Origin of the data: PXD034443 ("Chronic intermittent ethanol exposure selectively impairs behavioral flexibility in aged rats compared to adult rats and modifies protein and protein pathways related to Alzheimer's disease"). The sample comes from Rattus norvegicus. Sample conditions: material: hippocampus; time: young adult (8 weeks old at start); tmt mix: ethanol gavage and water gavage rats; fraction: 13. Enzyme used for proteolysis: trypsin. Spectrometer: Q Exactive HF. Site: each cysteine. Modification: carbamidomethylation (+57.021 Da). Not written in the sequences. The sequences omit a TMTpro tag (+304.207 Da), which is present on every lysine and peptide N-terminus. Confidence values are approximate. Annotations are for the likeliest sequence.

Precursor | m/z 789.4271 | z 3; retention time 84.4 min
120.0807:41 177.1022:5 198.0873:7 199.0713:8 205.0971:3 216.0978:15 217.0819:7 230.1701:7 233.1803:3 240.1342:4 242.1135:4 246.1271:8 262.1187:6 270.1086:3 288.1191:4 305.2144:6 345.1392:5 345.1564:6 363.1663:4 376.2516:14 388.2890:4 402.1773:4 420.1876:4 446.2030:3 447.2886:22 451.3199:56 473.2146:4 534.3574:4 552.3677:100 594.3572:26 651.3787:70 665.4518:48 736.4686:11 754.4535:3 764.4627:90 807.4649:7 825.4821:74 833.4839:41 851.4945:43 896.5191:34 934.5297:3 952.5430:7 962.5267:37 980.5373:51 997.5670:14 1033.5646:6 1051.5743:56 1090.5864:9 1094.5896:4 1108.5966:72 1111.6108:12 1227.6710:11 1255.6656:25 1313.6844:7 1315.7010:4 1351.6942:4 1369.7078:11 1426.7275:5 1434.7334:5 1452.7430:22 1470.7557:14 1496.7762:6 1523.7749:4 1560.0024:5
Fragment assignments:
- 451.32: y1 +K
- 552.37: y2 +T
- 665.45: y3 +L
- 825.48: y4 +C
- 896.52: y5 +A
- 997.57: y6 +T
- 1111.61: y7 +N
- 1315.70: y9 +GF
- 376.25: b1 +A
- 447.29: b2 +A
- 594.36: b3 +F
- 651.38: b4 +G
- 764.46: b5 +L
- 851.49: b6 +S
- 980.54: b7 +E
- 1051.57: b8 +A
- 1108.60: b9 +G
- 1255.67: b10 +F
- 1369.71: b11 +N
- 1470.76: b12 +T
- 534.36: y2-H2O
- 807.46: y4-H2O
- 1094.59: y7-NH3
- 833.48: b6-H2O
- 962.53: b7-H2O
- 1033.56: b8-H2O
- 1090.59: b9-H2O
- 1351.69: b11-H2O
- 1452.74: b12-H2O
- 1523.77: b13-H2O
- 736.47: a5
- 952.54: a7
- 1227.67: a10
- 177.10: internal FG-CO
- 198.09: internal NT-H2O
- 199.07: internal SE-H2O
- 205.10: internal FG
- 216.10: internal NT
- 217.08: internal SE
- 262.12: internal FN
- 270.11: internal SEA-H2O
- 288.12: internal SEA
- 345.14: internal SEAG
- 345.16: internal ACL
- 363.17: internal FNT
- 420.19: internal GFNT
- 120.08: imm F
- 305.21: whole tag
Likeliest peptide: AAFGLSEAGFNTACLTK
Certainty: very strong
Could also be: nothing close
Chemical formula: C93[13C]14H170N22[15N]4O31S
Share of listed intensity explained: 94%
Backbone bonds with an ion: 16 of 16
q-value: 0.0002